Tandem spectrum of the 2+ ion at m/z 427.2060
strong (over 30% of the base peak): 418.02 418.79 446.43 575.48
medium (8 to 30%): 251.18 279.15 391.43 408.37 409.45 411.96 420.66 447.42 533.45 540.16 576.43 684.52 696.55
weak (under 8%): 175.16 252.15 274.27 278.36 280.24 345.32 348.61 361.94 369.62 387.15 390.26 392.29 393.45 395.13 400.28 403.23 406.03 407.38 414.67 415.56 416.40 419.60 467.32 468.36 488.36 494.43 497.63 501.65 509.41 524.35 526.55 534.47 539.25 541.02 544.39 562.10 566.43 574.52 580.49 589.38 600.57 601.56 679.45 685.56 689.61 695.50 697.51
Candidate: DYETAVR
Confidence in the match: 0.99
Mass error: -0.4 ppm
Bonds covered: 5 of 6
Observed mass: 852.397 Da
Order taken from the database: D1-Y2
Ions assigned:
y1: 175.16
a2: 251.18
y2: 274.27
b2: 279.15
y3: 345.32
b3-H2O: 390.26
b3: 408.37
p-H2O²⁺: 418.02
y4: 446.43
y4 M+1: 447.42
b4: 509.41
y5: 575.48
y5 M+1: 576.43
b6: 679.45

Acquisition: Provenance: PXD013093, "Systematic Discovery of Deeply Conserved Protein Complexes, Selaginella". Material from Selaginella moellendorffii was analysed. The sample: run type: fraction series; material: green tissue; extract: native protein extract, size exclusion chromatography; fraction: SEC fraction 23. The digest was prepared with trypsin. The instrument in this experiment was Orbitrap Fusion Lumos. Fragment masses are of low resolution, good to about 0.5 m/z.